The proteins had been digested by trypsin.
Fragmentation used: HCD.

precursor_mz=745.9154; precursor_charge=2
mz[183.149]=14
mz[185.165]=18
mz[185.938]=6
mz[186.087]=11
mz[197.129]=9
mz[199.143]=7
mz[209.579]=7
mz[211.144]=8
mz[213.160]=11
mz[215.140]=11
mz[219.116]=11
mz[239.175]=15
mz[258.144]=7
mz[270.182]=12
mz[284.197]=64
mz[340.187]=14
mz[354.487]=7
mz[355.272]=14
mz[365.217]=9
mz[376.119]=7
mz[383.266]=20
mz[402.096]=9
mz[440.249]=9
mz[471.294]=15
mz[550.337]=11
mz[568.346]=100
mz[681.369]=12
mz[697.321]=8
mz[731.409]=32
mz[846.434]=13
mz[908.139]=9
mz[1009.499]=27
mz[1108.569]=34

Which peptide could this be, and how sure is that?
VALVVYDYPPGLGK
ID confidence: very high, 99%
Competing matches: none in contention

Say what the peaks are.
internal LV-CO 185.165, internal VV 199.143, internal LV 213.160, b_3 284.197, a_4 355.272, internal PPGL 365.217, b_4 383.266, y_5 471.294, y_6 568.346, y_7 731.409, y_8 846.434, y_9 1009.499, y_10 1108.569

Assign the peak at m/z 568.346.
m/z 568.346 = y_6; the last 6 residues (PPGLGK), charge 1+.

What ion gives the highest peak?
For m/z 568.346, the assignment is y_6: the last 6 residues (PPGLGK), charge 1+.

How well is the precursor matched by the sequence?
Calculated m/z: 745.9163; error: -1.2 ppm.

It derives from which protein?
magnesium chelatase (bchH-3, H2VFJ9), residues 408 to 421.